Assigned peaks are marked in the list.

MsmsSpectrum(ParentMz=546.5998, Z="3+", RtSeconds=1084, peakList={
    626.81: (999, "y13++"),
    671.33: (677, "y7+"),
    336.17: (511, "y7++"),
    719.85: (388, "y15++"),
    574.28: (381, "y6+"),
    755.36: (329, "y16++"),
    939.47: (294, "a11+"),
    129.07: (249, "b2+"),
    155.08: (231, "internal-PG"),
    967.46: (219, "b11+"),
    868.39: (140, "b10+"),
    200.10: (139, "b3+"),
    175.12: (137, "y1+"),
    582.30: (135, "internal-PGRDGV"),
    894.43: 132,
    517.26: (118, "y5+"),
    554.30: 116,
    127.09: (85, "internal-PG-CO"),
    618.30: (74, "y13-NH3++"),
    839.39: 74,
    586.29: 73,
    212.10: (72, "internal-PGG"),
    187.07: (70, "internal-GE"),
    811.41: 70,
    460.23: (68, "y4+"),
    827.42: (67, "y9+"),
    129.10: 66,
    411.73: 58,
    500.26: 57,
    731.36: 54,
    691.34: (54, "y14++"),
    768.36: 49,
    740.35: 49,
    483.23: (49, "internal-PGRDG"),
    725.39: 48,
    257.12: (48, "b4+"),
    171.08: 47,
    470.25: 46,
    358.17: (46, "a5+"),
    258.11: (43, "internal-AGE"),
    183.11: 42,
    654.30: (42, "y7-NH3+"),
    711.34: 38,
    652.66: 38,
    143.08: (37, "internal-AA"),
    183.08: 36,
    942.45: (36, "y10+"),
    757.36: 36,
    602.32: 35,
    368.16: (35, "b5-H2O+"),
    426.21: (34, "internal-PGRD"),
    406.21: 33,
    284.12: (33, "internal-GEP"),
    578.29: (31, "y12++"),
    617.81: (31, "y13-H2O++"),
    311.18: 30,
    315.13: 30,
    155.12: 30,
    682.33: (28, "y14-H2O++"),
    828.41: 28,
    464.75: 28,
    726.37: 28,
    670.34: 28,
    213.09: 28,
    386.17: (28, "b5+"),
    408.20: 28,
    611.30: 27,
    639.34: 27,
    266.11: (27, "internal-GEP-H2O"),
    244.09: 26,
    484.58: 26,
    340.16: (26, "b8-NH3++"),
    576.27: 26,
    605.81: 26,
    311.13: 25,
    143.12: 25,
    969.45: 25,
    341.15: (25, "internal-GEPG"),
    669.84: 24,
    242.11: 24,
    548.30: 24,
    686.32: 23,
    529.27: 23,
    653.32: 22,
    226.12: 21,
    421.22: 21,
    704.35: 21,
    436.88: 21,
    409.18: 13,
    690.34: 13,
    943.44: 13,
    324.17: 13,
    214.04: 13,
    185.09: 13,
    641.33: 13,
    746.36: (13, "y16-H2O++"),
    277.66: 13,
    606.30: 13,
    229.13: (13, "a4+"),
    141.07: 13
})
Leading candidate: GAAGEPGRDGVPGGPGMR [99%]
PTMs: none | Calculated monoisotopic mass: 1636.7740 Da | Backbone bonds with an ion: 13 of 17 | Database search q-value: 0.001 | Protein match: Collagen alpha-1(III) chain (COL3A1, P02461) | Position in protein: 519-536 | Organism: Homo sapiens

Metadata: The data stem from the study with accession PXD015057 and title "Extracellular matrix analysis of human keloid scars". Biological source: Homo sapiens. Experimental condition: material: dermis (de-epithelialized skin); extract: 4 M guanidine hydrochloride (integral ECM fraction). Cleavage enzyme: trypsin. The experiment used Q Exactive as its mass spectrometer.